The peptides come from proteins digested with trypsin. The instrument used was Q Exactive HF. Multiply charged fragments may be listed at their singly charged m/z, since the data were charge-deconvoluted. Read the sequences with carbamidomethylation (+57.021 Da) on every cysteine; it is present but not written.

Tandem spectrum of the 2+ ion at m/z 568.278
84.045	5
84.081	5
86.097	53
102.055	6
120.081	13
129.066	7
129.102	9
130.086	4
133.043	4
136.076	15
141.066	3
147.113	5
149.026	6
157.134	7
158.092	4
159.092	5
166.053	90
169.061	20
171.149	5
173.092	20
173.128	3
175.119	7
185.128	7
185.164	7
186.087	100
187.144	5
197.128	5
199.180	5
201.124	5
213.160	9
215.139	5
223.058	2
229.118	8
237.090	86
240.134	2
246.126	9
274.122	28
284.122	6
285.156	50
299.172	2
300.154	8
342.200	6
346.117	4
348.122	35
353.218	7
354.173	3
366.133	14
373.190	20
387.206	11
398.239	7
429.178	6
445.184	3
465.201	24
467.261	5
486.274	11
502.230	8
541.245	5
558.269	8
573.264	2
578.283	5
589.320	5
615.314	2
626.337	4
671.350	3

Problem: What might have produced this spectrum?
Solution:
1) GQVLCIVEAM(ox) (confidence 0.99)

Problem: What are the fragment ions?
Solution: 84.045 (imm E-H2O); 86.097 (imm L/I); 102.055 (imm E); 133.043 (imm C(cam)); 158.092 (a2); 166.053 (y1); 169.061 (b2-NH3); 173.092 (y2-CH4SO); 185.164 (internal VL-CO); 186.087 (b2); 201.124 (internal VE-CO); 213.160 (internal VL); 229.118 (internal VE); 237.090 (y2); 246.126 (internal LC-CO); 274.122 (internal LC); 285.156 (b3); 300.154 (internal VEA); 342.200 (internal IVE); 348.122 (y3-H2O); 366.133 (y3); 373.190 (internal VLC); 387.206 (internal LCI); 398.239 (b4); 465.201 (y4); 486.274 (internal VLCI); 502.230 (internal CIVE); 541.245 (b5-NH3); 558.269 (b5); 578.283 (y5); 671.350 (b6)

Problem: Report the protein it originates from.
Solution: Biotin carboxyl carrier protein of acetyl-CoA carboxylase 1, chloroplastic (BCCP1, Q42533), residues 235 to 244 (other genes whose proteins hold it: 2).

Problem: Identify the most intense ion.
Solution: Peak at m/z 186.087, assigned b2: the first 2 residues (GQ), charge 1+.